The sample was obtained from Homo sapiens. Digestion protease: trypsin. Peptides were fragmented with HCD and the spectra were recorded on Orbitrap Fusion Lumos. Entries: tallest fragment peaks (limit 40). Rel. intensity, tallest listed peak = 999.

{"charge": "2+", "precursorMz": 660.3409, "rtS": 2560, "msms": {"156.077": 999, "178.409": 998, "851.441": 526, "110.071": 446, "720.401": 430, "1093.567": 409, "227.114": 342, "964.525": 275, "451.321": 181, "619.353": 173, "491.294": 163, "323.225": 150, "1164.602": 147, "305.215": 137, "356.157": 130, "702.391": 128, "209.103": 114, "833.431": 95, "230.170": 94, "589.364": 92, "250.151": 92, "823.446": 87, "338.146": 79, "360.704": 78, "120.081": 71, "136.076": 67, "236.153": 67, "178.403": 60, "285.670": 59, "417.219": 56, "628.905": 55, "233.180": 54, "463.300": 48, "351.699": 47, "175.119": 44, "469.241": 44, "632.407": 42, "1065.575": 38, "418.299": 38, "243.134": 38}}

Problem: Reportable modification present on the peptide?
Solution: Yes, list a TMTpro tag on the N-terminus.

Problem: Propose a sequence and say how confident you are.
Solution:
1. [TMTpro]-WQTMIEAH | 0.99

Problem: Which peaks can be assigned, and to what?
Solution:
immonium H 110.071
y1 156.077
y2-18 209.103
y2 227.114
int. IE 243.134
whole tag 305.215
y3-18 338.146
y3 356.157
a1 463.300
y4 469.241
b1 491.294
b2 619.353
b3-18 702.391
b3 720.401
a4 823.446
b4-18 833.431
b4 851.441
b5 964.525
a6 1065.575
b6 1093.567
b7 1164.602

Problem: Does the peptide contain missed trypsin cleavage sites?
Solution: No site was missed.

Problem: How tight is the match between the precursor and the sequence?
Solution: Since the calculated m/z is 660.3405, the error works out to +0.6 ppm.